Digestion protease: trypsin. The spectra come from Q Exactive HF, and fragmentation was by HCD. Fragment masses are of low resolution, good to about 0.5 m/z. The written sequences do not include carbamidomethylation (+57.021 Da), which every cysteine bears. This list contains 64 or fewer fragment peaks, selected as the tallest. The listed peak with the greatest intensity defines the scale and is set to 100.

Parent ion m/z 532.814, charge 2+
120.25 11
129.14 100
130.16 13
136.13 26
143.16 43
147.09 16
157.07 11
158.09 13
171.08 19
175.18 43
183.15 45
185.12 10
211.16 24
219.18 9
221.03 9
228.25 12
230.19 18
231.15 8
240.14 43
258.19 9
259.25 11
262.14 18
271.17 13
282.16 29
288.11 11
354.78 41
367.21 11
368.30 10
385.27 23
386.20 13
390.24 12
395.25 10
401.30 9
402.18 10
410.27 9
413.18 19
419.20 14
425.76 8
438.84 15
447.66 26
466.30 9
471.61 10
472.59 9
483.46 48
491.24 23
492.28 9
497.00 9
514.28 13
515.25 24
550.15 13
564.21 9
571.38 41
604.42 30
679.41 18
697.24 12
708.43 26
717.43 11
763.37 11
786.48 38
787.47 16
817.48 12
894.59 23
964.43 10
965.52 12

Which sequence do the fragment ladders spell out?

The precursor has m/z 532.814 and charge 2+, which gives a neutral mass of 1063.613 Da.

The y-ion series, read from the C-terminus, with a start of 19.018 (water plus a proton):
y1 175.18: +156.16 = R
y2 288.11: +112.93 = L/I
y3 401.30: +113.19 = L/I
y4 514.28: +112.98 = L/I
y5 571.38: +57.10 = G
y6 708.43: +137.05 = H
y? 894.59: +186.16 = possibly W, or A + D, or E + G, or S + V (order not shown)
y? 965.52: +70.93 = A
MH+ - last y ion: 99.10 = V

b series from the N-terminal end, starting value H+ (1.007):
b2 171.08: +170.07 = possibly A + V, or G + L/I (order not shown)
b3 228.25: +57.17 = G

b 228.25 plus y 708.43 differs from the neutral mass plus two protons by 128.95 = E

The spectrum is assigned to VAGEHGLIIR, calculated mass 1063.614 Da. The mass differences alone cannot distinguish L from I.

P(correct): 0.99
Explained peaks:
ion	m/z
a2	143.16
y1-H2O	157.07
y1-NH3	158.09
b2	171.08
y1	175.18
b3	228.25
y2-NH3	271.17
y2	288.11
y6^2	354.78
y3	401.30
y7^2	419.20
y9^2	483.46
y4	514.28
y5	571.38
y6	708.43
y8	894.59
y9	965.52